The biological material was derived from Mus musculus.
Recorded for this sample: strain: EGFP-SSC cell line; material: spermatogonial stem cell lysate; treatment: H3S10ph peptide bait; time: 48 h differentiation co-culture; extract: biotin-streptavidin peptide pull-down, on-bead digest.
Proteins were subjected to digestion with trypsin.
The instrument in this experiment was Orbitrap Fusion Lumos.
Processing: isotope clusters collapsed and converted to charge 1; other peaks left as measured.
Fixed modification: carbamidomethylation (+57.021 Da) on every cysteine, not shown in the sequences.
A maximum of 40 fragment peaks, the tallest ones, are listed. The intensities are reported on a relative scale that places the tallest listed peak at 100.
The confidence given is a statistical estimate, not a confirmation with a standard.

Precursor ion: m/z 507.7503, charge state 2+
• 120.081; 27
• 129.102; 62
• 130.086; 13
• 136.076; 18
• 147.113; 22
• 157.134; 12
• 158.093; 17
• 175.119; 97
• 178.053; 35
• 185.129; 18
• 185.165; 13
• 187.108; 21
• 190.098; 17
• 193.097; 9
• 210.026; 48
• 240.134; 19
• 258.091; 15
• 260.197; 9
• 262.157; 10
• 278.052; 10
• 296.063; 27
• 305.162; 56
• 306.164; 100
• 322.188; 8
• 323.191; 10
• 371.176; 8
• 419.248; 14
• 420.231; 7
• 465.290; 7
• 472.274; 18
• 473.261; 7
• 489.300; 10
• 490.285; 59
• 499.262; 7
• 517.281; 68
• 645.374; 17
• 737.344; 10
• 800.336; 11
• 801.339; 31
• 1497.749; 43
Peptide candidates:
- (pyro)-QEEKPCIK, 90%
Modified residues: cyclisation to pyroglutamate on the N-terminus; Elemental formula: C43H71N11O15S; Precursor mass error: +0.9 ppm; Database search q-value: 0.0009; Taxon: Mus musculus; Measured neutral mass: 1013.486 Da
Assigned peaks: 517.281 = y4, 129.102 = y1-H2O, 147.113 = y1, 645.374 = y5, 130.086 = y1-NH3, 323.191 = y5^2, 260.197 = y2, 420.231 = y3